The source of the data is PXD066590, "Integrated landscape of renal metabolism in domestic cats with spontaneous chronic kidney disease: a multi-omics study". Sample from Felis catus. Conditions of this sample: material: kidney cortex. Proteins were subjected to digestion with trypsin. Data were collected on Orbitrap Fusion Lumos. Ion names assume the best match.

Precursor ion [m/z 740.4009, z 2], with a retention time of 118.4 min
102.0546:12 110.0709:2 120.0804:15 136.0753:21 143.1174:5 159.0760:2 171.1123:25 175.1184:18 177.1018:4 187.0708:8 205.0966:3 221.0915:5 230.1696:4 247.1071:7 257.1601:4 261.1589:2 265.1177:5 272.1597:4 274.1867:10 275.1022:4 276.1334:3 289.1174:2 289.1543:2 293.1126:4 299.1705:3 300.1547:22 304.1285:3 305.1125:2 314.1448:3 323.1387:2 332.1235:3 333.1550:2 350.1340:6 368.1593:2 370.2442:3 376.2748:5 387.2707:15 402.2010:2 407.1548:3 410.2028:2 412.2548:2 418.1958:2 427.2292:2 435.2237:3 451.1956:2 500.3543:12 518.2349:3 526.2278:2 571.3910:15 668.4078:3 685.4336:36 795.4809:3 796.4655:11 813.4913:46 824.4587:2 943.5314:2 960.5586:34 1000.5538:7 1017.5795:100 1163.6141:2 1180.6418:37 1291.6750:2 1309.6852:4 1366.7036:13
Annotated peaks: y1 at 175.1184 | y2 at 274.1867 | y3 at 387.2707 | y4 at 500.3543 | y5 at 571.3910 | y6 at 685.4336 | y7 at 813.4913 | y8 at 960.5586 | y9 at 1017.5795 | y10 at 1180.6418 | y11 at 1309.6852 | y12 at 1366.7036 | b2 at 171.1123 | b3 at 300.1547 | y2-NH3 at 257.1601 | y3-NH3 at 370.2442 | y6-NH3 at 668.4078 | y7-NH3 at 796.4655 | y8-NH3 at 943.5314 | y9-NH3 at 1000.5538 | y10-NH3 at 1163.6141 | y11-H2O at 1291.6750 | a2 at 143.1174 | a3 at 272.1597 | internal GE-CO at 159.0760 | internal GF-CO at 177.1018 | internal GE at 187.0708 | internal GF at 205.0966 | internal YG at 221.0915 | internal EY-CO at 265.1177 | internal EY-H2O at 275.1022 | internal FQ at 276.1334 | internal EY at 293.1126 | internal NAL at 299.1705 | internal QNA at 314.1448 | internal GEY-H2O at 332.1235 | internal GFQ at 333.1550 | internal GEY at 350.1340 | internal YGF at 368.1593 | internal GEYG at 407.1548 | internal NALL at 412.2548 | internal QNAL at 427.2292 | Imm-E at 102.0546 | Imm-F at 120.0804 | Imm-Y at 136.0753
Proposed peptide: LGEYGFQNALLVR
ID confidence: 0.50
Other possibilities: LGEYGFQNALIVR, 0.50